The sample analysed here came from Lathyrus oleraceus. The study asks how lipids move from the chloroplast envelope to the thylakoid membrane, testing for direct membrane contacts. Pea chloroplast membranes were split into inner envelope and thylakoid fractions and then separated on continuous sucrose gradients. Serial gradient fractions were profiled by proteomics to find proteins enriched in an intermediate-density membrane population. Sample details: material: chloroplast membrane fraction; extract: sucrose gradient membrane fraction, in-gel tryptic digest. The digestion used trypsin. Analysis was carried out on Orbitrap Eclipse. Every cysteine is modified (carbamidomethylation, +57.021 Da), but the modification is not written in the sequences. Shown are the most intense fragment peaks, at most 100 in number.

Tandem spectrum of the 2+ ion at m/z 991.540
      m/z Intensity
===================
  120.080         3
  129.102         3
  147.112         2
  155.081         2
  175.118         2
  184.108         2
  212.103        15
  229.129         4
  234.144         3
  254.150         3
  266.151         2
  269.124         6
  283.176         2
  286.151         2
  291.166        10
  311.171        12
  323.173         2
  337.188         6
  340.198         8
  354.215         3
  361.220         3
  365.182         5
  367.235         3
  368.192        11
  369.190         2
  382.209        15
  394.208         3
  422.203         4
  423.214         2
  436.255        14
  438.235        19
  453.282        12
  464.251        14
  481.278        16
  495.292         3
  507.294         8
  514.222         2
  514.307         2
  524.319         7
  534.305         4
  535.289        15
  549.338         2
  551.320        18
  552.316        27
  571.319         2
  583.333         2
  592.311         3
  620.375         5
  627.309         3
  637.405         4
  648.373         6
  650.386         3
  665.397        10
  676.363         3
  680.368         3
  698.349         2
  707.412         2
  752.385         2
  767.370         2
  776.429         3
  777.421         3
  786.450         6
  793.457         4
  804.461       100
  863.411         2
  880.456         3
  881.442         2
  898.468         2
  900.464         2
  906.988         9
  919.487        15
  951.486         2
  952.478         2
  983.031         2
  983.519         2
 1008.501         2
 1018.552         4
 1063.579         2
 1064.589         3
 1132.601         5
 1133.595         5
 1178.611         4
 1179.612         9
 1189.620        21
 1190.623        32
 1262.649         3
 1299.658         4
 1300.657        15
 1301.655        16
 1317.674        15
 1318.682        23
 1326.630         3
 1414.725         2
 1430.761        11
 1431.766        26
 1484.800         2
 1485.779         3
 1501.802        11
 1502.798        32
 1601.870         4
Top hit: LGPNVAIQGNVDPGVLFGSK (0.99)
Modifications: none
Molecular formula: C89H144N24O27
Cleavages seen: 16 of 19
Protein: Uroporphyrinogen decarboxylase (KIW84_053866, A0A9D4WWA2)
Location: 318-337
Taxon: Pisum sativum
Stretches of unproven order: L1-N4
Peak identities: {"imm(F)": 120.080, "y1-H2O": 129.102, "y1": 147.112, "internal GP": 155.081, "internal PN-CO": 184.108, "internal PN": 212.103, "y2": 234.144, "internal PGV": 254.150, "internal GPN": 269.124, "y3": 291.166, "internal PNV": 311.171, "a4": 354.215, "b4-NH3": 365.182, "internal PGVL": 367.235, "internal GPNV": 368.192, "b4": 382.209, "y4": 438.235, "a5": 453.282, "b5-NH3": 464.251, "b5": 481.278, "internal PNVAI": 495.292, "a6": 524.319, "b6-H2O": 534.305, "b6-NH3": 535.289, "y5": 551.320, "b6": 552.316, "internal PGVLFG": 571.319, "a7": 637.405, "b7-NH3": 648.373, "y6": 650.386, "b7": 665.397, "y7": 707.412, "b8-NH3": 776.429, "y8-H2O": 786.450, "b8": 793.457, "y8": 804.461, "y9": 919.487, "parent-NH3²⁺": 983.031, "y10": 1018.552, "b11": 1063.579, "y11": 1132.601, "y11 13C": 1133.595, "b12": 1178.611, "y12": 1189.620, "y13-H2O": 1299.658, "y13-NH3": 1300.657, "y13-NH3 13C": 1301.655, "y13": 1317.674, "y13 13C": 1318.682, "b15-NH3": 1414.725, "y14": 1430.761, "b15": 1431.766, "y15": 1501.802}